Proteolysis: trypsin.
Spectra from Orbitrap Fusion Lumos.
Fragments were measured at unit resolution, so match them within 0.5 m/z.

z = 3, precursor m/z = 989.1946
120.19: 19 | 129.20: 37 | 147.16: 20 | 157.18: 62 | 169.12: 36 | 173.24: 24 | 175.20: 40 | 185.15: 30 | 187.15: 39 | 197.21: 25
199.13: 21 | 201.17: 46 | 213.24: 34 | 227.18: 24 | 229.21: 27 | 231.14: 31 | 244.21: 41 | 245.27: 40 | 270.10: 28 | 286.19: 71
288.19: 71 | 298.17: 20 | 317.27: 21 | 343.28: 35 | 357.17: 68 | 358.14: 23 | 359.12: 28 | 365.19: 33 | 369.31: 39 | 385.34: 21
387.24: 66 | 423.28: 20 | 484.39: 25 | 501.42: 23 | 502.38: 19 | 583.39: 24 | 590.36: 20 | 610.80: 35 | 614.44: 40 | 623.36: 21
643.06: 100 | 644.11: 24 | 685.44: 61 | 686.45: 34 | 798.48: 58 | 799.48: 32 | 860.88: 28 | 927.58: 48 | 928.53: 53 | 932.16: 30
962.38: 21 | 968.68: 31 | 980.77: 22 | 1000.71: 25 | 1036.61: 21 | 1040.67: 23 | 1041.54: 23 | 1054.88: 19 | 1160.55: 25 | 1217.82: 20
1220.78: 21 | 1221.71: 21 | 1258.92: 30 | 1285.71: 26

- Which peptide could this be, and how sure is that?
  VGETPVSILAHTLDM[+15.9949]TPM[+15.9949]IEIAITRPK
Confidence: almost certain, 99%

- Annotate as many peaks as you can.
  - 147.16: y1
- 244.21: y2
- 501.42: y4
- 614.44: y5
- 685.44: y6
- 343.28: y6++
- 798.48: y7
- 927.58: y8
- 1040.67: y9
- 643.06: y11++
- 860.88: y23+++
- 157.18: b2
- 286.19: b3
- 387.24: b4
- 583.39: b6
- 227.18: y2-NH3
- 129.20: a2 or y1-H2O
- 686.45: y6 iso1
- 799.48: y7 iso1

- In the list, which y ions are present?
  y1, y2, y4, y5, y6, y7, y8, y9, y11 and y23.

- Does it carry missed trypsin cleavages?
  No.

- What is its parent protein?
  Uncharacterized protein (SPN3US_0194, G5DET7), residues 46 to 72.